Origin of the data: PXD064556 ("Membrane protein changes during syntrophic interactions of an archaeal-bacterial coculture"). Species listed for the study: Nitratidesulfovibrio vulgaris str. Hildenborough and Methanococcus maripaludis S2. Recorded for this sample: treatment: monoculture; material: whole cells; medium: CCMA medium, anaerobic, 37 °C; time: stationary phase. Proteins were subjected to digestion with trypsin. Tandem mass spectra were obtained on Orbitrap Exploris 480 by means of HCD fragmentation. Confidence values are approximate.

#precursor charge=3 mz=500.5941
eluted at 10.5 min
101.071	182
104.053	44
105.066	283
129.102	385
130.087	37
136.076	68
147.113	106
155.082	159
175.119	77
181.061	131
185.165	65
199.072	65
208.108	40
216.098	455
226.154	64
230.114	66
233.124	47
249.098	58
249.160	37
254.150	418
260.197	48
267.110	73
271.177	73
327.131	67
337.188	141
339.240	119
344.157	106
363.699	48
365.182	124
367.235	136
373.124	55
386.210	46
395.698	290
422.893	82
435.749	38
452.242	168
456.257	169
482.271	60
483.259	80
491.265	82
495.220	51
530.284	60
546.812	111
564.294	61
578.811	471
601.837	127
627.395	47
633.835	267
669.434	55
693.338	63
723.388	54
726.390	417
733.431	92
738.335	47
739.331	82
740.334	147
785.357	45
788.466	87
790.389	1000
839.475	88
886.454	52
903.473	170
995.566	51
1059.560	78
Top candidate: SQQPGVLPENM(ox)KR
Certainty: almost certain
PTMs: oxidation on M11
Formula: C62H106N20O21S
Cleavages seen: 8 of 12
Measured neutral mass: 1498.760 Da
Labelled peaks: y6 (790.389); y10²⁺ (578.811); b2 (216.098); int PGV (254.150); y6-CH4SO (726.390); y6²⁺ (395.698); y11-H2O²⁺ (633.835); imm Q (101.071); y7 (903.473); y7²⁺ (452.242); int PG (155.082); int PGVL (367.235); y10-CH4SO²⁺ (546.812); b3 (344.157); y7-CH4SO (839.475); y9 (1059.560); y1 (175.119); b3-NH3 (327.131); b2-NH3 (199.072); y5 (693.338); y4 (564.294); y9²⁺ (530.284); y7-NH3 (886.454); y9-CH4SO (995.566); y6-CH4SO²⁺ (363.699); y10³⁺ (386.210); imm M (104.053)